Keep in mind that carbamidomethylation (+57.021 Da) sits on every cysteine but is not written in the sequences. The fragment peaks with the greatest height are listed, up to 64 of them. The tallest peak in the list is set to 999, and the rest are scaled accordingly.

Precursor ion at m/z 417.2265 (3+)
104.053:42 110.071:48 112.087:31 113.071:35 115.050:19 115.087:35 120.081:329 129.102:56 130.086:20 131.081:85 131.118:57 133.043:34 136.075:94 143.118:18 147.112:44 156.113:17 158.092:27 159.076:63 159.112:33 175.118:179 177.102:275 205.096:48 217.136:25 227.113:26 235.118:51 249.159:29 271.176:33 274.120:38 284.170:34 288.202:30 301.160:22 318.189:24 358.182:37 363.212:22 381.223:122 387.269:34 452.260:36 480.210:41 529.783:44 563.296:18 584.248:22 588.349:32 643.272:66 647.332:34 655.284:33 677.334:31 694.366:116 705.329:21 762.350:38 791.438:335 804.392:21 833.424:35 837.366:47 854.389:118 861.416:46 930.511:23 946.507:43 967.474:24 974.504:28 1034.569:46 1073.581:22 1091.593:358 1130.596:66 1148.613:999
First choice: TGGSRPGSYVLR
Reliability: very strong, 99%
Also possible: none found
Modified residues: none | Calculated monoisotopic mass: 1248.6575 Da | Explained intensity: 52% | Bond coverage: 7 of 11 | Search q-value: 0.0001 | Source protein: Tyrosine-protein kinase JAK3 (JAK3, P52333) | Protein's organism: Homo sapiens
Ion assignments: 175.12 y_1 +R, 288.20 y_2 +L, 387.27 y_3 +V, 791.44 y_7, 1034.57 y_9 +SR, 1091.59 y_10 +G, 1148.61 y_11 +G, 159.08 b_2 +TG, 158.09 y_1-NH3, 271.18 y_2-NH3, 930.51 y_8-NH3, 1073.58 y_10-H2O, 1130.60 y_11-H2O, 131.08 a_2, 115.05 internal GG, 301.16 internal GSR, 358.18 internal GGSR, 112.09 imm. R-NH3, 136.08 imm. Y

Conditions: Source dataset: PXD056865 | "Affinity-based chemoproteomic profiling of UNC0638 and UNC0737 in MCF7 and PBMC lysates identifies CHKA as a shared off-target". The sample comes from Homo sapiens. Digestion: trypsin. Instrument for these spectra: Q Exactive. Note that fragments of known charge are reported as if singly charged.